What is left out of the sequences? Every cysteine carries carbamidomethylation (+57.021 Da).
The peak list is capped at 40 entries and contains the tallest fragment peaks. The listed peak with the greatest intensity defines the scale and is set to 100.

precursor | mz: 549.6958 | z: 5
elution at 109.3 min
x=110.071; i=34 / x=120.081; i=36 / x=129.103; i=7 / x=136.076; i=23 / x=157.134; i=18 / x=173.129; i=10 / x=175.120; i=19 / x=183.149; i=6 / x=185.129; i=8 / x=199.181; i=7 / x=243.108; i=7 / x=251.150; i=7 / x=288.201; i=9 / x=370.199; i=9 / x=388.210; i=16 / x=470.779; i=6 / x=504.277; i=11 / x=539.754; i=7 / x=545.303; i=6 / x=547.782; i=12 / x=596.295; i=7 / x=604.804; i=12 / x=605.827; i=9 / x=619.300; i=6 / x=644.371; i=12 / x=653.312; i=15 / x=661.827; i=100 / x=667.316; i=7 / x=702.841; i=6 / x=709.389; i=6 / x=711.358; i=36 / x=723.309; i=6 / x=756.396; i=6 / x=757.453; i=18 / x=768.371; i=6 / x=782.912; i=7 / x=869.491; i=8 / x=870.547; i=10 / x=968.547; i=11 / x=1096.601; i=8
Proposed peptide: LAGYLHTLVQNLVNNGYVRDETVR
Posterior probability: 0.99
Modified residues: none
Formula: C121H194N36O37
Monoisotopic mass: 2743.4406 Da
Share of listed intensity explained: 69%
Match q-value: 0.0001
Protein match: Phosphatidylcholine-sterol acyltransferase (LCAT, P04180)
Organism: Homo sapiens
Precursor neutral mass: 2743.443 Da
Matched peaks: y1 +R at 175.120 | y4 +ETV at 504.277 | y5 +D at 619.300 | y6++ +R at 388.210 | y9++ +GYV at 547.782 | y10++ +N at 604.804 | y11++ +N at 661.827 | y12++ +V at 711.358 | b2 +LA at 185.129 | b7 at 756.396 | b8 +L at 869.491 | b9 +V at 968.547 | b10 +Q at 1096.601 | b11++ +N at 605.827 | b19+++ at 709.389 | y10-NH3++ at 596.295 | y11-NH3++ at 653.312 | y12-NH3++ at 702.841 | a2 at 157.134 | int(QN) at 243.108 | int(LH) at 251.150 | immonium H at 110.071 | immonium Y at 136.076

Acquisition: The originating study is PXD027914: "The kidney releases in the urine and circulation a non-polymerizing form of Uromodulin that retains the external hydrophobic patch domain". Source organism: Homo sapiens. Experimental condition: material: urine; method: Orbitrap Exploris 480, FAIMS 3 compensation voltages, 180 min gradient. Protease: trypsin. The method of fragmentation was HCD.